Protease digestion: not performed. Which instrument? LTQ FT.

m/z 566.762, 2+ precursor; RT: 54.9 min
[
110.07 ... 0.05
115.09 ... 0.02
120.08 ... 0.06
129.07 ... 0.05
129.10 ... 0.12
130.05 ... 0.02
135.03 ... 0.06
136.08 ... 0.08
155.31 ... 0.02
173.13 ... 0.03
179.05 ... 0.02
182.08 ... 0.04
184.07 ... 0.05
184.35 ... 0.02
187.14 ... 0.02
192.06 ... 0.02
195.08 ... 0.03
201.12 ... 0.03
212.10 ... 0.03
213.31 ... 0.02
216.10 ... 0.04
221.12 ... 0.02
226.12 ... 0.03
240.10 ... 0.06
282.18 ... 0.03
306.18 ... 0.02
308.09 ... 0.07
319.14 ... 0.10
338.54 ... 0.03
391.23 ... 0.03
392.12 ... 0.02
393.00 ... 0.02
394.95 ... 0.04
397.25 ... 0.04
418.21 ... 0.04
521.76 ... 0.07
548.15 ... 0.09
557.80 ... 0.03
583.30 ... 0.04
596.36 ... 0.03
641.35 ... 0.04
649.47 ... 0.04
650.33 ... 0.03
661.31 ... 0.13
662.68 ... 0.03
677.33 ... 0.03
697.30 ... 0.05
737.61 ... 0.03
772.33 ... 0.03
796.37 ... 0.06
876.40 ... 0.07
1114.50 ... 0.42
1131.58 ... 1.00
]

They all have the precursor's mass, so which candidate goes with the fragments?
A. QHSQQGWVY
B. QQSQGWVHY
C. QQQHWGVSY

B

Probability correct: 99%
Fragment matches: {"Imm-H": 110.07, "Imm-Y": 136.08, "y1": 182.08, "b2-NH3": 240.10, "y2": 319.14, "y3": 418.21, "y5": 661.31, "b6-H2O": 697.30, "y6-NH3": 772.33, "b7-H2O": 796.37, "y7": 876.40}